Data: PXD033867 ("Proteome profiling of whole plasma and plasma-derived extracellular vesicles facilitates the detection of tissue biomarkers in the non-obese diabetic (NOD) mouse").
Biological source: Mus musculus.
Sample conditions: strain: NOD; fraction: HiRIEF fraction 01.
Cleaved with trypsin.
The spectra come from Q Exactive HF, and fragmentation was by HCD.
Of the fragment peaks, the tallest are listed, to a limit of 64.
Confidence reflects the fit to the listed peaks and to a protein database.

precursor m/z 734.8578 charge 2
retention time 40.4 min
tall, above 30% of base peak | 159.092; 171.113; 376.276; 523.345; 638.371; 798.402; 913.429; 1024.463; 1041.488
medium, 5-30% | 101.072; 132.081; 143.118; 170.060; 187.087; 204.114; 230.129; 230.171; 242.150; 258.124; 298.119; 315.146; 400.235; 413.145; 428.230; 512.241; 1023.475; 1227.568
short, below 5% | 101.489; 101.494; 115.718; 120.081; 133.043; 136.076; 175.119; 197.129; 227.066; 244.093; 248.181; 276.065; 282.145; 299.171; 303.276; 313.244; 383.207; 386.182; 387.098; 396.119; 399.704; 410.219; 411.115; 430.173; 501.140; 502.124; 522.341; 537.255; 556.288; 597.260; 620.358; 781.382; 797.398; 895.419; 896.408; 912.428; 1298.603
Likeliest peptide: GLAWQDC(cam)DFK(tmt) (0.99)
Modifications: carbamidomethylation on C7 and a TMT 6/10/11-plex tag on K10; Error: -0.6 ppm; Matched intensity: 85%; Bonds covered: 8 of 9; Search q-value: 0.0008; Observed mass: 1467.701 Da
Matched peaks:
- imm Q, 101.072
- imm F, 120.081
- imm C(cam), 133.043
- a2, 143.118
- imm W, 159.092
- b2, 171.113
- AW-CO internal, 230.129
- intact tag, 230.171
- b3, 242.150
- QD internal, 244.093
- AW internal, 258.124
- DC(cam) internal, 276.065
- WQ internal, 315.146
- y1, 376.276
- AWQ internal, 386.182
- a4, 400.235
- b4-H2O, 410.219
- b4, 428.230
- WQD internal, 430.173
- y6-H2O^2, 512.241
- y2, 523.345
- b5, 556.288
- y3-H2O, 620.358
- y3, 638.371
- y4-NH3, 781.382
- y4, 798.402
- y5-H2O, 895.419
- y5-NH3, 896.408
- y5, 913.429
- y6-H2O, 1023.475
- y6-NH3, 1024.463
- y6, 1041.488
- y7, 1227.568
- y8, 1298.603